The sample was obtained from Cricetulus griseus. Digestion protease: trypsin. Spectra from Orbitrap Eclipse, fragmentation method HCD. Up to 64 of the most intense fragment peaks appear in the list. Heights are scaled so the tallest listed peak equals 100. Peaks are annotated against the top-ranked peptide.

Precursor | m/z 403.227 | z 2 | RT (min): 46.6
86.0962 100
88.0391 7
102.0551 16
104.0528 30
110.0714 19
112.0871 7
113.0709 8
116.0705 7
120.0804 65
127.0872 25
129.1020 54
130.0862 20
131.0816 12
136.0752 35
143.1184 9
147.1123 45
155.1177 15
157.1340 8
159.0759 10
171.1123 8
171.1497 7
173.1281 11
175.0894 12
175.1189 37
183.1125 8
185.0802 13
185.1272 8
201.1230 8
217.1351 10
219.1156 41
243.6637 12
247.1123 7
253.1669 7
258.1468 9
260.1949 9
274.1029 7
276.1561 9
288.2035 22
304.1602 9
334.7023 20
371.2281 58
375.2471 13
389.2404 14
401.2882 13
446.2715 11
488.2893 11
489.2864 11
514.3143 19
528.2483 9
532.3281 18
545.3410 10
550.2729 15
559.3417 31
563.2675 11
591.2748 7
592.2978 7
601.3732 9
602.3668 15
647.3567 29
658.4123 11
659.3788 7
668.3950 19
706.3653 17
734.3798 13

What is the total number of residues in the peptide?
7 residues in total.

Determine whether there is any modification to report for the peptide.
Yes, it bears oxidation on M1.

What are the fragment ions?
147.1123 (y1+); 276.1561 (y2+); 389.2404 (y3+); 559.3417 (y5+); 658.4123 (y6+); 247.1123 (b2+); 129.1020 (y1-H2O+); 130.0862 (y1-NH3+); 258.1468 (y2-H2O+); 371.2281 (y3-H2O+); 183.1125 (b2-CH4SO+); 219.1156 (a2+); 86.0962 (imm(L/I)); 102.0551 (imm(E)); 104.0528 (imm(M))

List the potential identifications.
  M(ox)VAVLEK	confident, 98%
Further peaks fit a co-eluting peptide: ASDMLIR (2+), giving 159.0759 (b2+); 175.1189 (y1+); 274.1029 (b3+); 288.2035 (y2+); 401.2882 (y3+); 532.3281 (y4+); 647.3567 (y5+)